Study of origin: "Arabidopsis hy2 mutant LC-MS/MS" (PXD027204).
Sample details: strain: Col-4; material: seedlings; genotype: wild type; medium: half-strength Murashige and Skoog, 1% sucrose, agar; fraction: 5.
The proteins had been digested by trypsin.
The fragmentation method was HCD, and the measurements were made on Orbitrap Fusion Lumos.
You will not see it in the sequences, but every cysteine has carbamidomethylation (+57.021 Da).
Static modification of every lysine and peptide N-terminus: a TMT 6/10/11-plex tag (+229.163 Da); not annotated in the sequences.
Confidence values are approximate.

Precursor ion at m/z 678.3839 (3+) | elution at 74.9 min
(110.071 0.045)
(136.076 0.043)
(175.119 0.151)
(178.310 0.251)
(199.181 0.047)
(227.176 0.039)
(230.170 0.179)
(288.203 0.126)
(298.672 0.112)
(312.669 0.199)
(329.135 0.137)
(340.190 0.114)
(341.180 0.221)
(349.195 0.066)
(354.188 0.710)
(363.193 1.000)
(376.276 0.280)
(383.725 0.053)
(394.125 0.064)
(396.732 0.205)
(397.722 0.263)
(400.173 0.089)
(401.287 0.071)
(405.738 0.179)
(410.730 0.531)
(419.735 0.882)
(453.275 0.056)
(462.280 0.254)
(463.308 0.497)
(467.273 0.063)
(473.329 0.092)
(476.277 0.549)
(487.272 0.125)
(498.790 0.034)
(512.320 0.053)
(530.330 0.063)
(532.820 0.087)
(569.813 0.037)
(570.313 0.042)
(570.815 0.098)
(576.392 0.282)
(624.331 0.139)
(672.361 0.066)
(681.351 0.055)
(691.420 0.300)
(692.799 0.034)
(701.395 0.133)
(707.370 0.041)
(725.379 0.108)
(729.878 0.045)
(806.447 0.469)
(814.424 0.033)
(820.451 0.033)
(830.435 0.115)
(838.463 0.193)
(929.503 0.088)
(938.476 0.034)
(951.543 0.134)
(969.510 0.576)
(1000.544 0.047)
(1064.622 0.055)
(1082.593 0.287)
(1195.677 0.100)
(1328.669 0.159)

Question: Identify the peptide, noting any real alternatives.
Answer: EQHTLIIYDDLSK
P(correct): 99%

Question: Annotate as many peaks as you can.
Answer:
363.193 → b4++
419.735 → b5++
354.188 → b4-H2O++
969.510 → y6+
476.277 → b6++
410.730 → b5-H2O++
463.308 → y2+
806.447 → y5+
691.420 → y4+
1082.593 → y7+
576.392 → y3+
376.276 → y1+
312.669 → b3++
838.463 → b5+
230.170 → intact tag
624.331 → b3+
951.543 → b6+
487.272 → b2+
725.379 → b4+
1195.677 → y8+
532.820 → b7++
394.125 → YDD internal
467.273 → b6-H2O++
1064.622 → b7+
199.181 → LI-CO internal
110.071 → imm(H)
136.076 → imm(Y)
707.370 → b4-H2O+
227.176 → LI internal
820.451 → b5-H2O+

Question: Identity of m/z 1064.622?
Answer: For m/z 1064.622, the assignment is b7+: the first 7 residues (EQHTLII), charge 1+.